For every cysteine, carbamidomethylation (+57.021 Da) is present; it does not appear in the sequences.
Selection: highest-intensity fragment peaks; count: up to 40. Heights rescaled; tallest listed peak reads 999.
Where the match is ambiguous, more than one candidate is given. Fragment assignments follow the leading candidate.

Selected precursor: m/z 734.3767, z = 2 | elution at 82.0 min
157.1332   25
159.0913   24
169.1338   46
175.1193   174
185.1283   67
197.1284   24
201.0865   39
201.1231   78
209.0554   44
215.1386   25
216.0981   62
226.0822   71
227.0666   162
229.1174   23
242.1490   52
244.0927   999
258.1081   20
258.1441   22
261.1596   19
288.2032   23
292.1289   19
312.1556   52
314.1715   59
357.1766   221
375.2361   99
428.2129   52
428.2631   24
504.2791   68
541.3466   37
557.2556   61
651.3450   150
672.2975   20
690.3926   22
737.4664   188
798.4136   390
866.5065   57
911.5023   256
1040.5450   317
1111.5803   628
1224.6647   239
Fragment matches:
y1: 175.1193
y2: 288.2032
y3: 375.2361
y4: 504.2791
y5: 651.3450
y6: 798.4136
y7: 911.5023
y8: 1040.5450
y9: 1111.5803
y10: 1224.6647
b2: 244.0927
b3: 357.1766
b4: 428.2129
b5: 557.2556
b2-H2O: 226.0822
b2-NH3: 227.0666
a2: 216.0981
int(IA-CO): 157.1332
int(IA): 185.1283
int(AE): 201.0865
int(SI): 201.1231
int(QI): 242.1490
int(IF): 261.1596
int(IAE): 314.1715
Matches:
* DQIAEIFFESIR: 99%
Molecular formula: C67H102N16O21 | Mass error: -1.2 ppm | Matched intensity: 87% | Cleavages seen: 10 of 11 | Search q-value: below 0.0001 | Protein match: Actin (PTTT1_LOCUS43983, A0A8J9T465) | Taxon: Phaeodactylum tricornutum | Neutral mass: 1466.739 Da

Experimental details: Material from Phaeodactylum tricornutum was analysed. Conditions of this sample: material: cells. Digestion was done with trypsin. The data come from Q Exactive Plus.